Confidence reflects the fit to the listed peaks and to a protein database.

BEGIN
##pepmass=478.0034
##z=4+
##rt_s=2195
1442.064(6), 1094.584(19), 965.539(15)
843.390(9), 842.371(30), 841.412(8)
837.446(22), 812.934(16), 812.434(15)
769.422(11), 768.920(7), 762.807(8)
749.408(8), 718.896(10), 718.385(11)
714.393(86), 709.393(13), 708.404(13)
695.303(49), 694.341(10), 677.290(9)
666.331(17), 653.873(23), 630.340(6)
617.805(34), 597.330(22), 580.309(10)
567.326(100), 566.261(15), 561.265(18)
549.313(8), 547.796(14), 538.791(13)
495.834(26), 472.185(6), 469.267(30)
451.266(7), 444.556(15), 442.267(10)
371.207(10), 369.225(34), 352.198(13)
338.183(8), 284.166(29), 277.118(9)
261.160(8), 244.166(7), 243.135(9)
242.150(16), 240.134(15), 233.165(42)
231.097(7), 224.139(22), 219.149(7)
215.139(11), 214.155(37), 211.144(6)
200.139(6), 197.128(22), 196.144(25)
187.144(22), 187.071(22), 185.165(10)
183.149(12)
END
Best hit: DAVSTELVEKEKEIYR
Est. probability: 0.99
Elemental formula: C83H137N21O30; Precursor mass error: +0.2 ppm; Share of listed intensity explained: 21%; Bonds covered: 12 of 15; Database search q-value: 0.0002; Source protein: Elongation factor Ts (tsf, Q8KBK7); Precursor neutral mass: 1907.984 Da; Residues whose order the peaks leave open: D1-A2, T5-E6, Y15-R16
Peak identities: b(2) (187.071), y(2) (338.183), y(3) (451.266), y(8)-H2O^2 (538.791), y(8)^2 (547.796), y(4) (580.309), y(9)^2 (597.330), y(10)^2 (653.873), y(5) (708.404), y(11)-H2O^2 (709.393), y(12)^2 (768.920), y(12)^2 iso1 (769.422), y(13)^2 (812.434), y(13)^2 iso1 (812.934), y(6) (837.446), y(7) (965.539), y(8) (1094.584)

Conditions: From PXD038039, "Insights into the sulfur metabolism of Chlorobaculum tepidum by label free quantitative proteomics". Organism(s): Chlorobaculum tepidum TLS. Sample conditions: material: extracellular sulfur globules; time: 20 hours post incubation. Proteins were digested with trypsin. Fragmentation was carried out by HCD.